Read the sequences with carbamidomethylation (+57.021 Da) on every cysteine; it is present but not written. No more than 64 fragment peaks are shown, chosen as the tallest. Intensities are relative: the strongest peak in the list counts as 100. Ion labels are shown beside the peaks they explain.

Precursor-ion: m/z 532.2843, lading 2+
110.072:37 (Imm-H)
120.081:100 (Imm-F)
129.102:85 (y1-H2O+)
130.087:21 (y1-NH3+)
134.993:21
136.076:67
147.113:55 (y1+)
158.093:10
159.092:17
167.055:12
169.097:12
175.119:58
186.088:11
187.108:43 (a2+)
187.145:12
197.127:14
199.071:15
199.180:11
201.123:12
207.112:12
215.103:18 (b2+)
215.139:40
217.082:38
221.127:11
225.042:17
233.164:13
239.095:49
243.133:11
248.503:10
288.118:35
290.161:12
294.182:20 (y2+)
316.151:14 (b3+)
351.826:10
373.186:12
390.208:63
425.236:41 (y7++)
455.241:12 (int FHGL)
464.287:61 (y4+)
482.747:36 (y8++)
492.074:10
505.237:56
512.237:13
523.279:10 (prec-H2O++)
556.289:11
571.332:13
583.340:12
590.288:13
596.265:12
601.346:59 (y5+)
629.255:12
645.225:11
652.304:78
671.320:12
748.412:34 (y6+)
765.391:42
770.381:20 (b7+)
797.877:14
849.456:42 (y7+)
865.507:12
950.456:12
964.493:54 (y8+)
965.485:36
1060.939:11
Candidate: VDTFHGLFK
Confidence in the match: almost certain
PTMs: none | Chemical formula: C51H74N12O13 | Monoisotopic mass: 1062.5498 Da | Matched intensity: 44% | Bond coverage: 7 of 8 | Order taken from the database: G6-L7

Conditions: The biological source of the sample is Homo sapiens. Fragmentation used: HCD.